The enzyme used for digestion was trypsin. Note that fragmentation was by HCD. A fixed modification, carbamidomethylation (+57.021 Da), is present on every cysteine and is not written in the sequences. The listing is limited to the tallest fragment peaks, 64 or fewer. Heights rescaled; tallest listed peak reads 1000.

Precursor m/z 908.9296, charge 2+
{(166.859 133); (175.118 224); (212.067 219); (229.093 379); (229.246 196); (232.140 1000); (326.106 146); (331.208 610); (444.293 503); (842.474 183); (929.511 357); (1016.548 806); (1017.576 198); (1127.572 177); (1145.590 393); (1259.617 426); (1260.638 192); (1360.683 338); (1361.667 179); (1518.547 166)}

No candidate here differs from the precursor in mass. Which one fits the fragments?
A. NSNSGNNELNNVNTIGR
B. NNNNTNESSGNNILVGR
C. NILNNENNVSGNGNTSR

Choose B, NNNNTNESSGNNILVGR. Matched b and y ions stand at 2 for A, 11 for B and 1 for C.

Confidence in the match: 99%
Peaks accounted for:
y1	175.118
b2-NH3	212.067
b2	229.093
y2	232.140
b3-NH3	326.106
y3	331.208
y4	444.293
y8	842.474
y9	929.511
y10	1016.548
y11-H2O	1127.572
y11	1145.590
y12	1259.617
y13	1360.683